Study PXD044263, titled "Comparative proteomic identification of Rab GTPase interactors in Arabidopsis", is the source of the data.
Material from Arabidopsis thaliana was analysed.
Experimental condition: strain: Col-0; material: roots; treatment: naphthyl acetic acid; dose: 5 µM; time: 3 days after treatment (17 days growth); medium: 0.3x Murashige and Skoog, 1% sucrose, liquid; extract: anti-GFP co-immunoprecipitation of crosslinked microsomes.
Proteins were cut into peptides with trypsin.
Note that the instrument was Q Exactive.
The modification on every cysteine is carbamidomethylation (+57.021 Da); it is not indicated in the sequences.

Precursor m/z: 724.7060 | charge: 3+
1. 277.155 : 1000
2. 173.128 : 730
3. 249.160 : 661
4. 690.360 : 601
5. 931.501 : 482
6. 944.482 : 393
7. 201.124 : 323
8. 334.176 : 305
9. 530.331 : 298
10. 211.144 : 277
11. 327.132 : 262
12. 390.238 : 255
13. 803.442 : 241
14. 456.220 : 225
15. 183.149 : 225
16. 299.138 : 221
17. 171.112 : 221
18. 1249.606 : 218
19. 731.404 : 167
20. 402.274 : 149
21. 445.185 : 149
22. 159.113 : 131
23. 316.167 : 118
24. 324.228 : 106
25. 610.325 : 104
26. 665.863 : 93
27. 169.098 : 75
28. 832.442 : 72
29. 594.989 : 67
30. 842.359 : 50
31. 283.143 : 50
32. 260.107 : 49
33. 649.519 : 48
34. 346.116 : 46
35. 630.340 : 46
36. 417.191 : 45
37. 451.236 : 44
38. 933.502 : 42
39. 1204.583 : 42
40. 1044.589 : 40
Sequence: AVYYIVMQCLGAICGAGVVK - high, 99%
Molecular formula: C97H158N24O26S3 | Precursor error: +0.9 ppm | Intensity explained: 38% | Backbone bonds with an ion: 10 of 19 | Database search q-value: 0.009 | Observed mass: 2171.096 Da | Order not shown by the fragments: A1-V2, Y4-I5, V6-C9, G11-A12, G15-A16, V18-K20
Fragment annotation: {"173.13": "y3 2+", "402.27": "y4", "530.33": "y6", "690.36": "y7", "803.44": "y8", "931.50": "y10", "1044.59": "y11", "171.11": "b2", "334.18": "b3", "610.33": "b5", "316.17": "b3-H2O", "346.12": "internal CGAG"}